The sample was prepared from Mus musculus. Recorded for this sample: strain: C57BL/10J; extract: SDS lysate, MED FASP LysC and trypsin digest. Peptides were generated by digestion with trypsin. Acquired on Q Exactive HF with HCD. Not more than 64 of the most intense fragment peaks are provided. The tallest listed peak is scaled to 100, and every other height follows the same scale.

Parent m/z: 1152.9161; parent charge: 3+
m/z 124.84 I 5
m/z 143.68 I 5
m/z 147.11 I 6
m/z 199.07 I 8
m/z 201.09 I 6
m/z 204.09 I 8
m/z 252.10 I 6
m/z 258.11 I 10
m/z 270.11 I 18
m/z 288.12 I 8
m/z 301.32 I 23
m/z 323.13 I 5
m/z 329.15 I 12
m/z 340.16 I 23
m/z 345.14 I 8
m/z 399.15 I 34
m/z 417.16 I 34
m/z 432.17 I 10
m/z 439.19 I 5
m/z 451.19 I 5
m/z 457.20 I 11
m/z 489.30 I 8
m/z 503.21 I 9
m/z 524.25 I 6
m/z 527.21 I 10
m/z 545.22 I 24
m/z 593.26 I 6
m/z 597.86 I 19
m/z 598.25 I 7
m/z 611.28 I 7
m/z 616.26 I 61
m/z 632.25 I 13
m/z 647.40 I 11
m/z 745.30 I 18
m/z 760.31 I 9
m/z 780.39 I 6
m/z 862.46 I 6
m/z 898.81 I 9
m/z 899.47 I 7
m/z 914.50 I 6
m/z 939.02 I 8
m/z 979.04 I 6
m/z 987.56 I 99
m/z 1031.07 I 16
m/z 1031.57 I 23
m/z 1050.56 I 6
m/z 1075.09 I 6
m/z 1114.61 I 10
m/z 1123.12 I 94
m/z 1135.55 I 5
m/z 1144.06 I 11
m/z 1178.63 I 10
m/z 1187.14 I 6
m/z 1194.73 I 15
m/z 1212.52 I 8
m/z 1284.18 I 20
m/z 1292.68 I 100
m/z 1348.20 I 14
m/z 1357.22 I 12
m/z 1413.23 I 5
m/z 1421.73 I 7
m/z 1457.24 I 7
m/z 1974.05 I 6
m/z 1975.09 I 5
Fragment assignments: y1 +K 147.11 | y5 489.30 | y11 1194.73 | y11++ 597.86 | y12++ +V 647.40 | y18++ 939.02 | y19++ +P 987.56 | y20++ +S 1031.07 | y22++ +PS 1123.12 | y23++ +Q 1187.14 | y25++ +PN 1292.68 | b2 +(ac)-AS 201.09 | b3 +S 288.12 | b4 +E 417.16 | b5 +Q 545.22 | b6 +A 616.26 | b7 +E 745.30 | b11 1212.52 | y19-NH3++ 979.04 | y22-NH3++ 1114.61 | y23-NH3++ 1178.63 | y25-NH3++ 1284.18 | y26-NH3++ 1348.20 | b3-H2O 270.11 | b4-H2O 399.15 | b5-H2O 527.21 | b6-H2O 598.25 | EQ internal 258.11 | EQA internal 329.15 | QPN internal 340.16 | SEQ internal 345.14 | SSEQ internal 432.17 | QAEQ internal 457.20 | PNQPS internal 524.25 | PNQPSS internal 611.28 | y20++ isotope 1031.57
Suggested sequence: (ac)-ASSEQAEQPNQPSSPPGSENVVPREPLIATAVK
P(correct): 0.99
PTMs: acetylation on the N-terminus
Molecular formula: C147H238N42O54
Bond coverage: 16 of 32
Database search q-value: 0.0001
Taxon: Mus musculus
Order not shown by the fragments: A1-S2, P9-N10, P12-S13, P16-V21, P23-I28, A29-V32